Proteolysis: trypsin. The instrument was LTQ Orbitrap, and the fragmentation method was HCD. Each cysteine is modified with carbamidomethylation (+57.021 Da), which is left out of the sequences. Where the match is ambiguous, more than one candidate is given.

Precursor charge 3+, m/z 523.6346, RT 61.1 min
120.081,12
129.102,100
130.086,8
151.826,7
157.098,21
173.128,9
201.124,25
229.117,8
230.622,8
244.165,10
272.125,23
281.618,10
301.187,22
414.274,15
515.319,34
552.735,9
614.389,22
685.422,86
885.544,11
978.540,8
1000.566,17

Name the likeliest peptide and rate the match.
GVDLLADTVAVTLGPK - 0.99

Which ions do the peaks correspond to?
129.102 is a2; 130.086 is y1-NH3; 157.098 is b2; 173.128 is TV-CO internal; 201.124 is TV internal; 229.117 is DL internal; 244.165 is y2; 272.125 is b3; 301.187 is y3; 414.274 is y4; 515.319 is y5; 614.389 is y6; 685.422 is y7; 885.544 is y9; 1000.566 is y10

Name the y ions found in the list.
y2, y3, y4, y5, y6, y7, y9 and y10.

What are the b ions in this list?
b2 and b3.

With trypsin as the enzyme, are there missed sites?
No site was missed.

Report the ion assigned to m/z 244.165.
The peak at m/z 244.165 is the ion y2, which here means the last 2 residues (PK), charge 1+.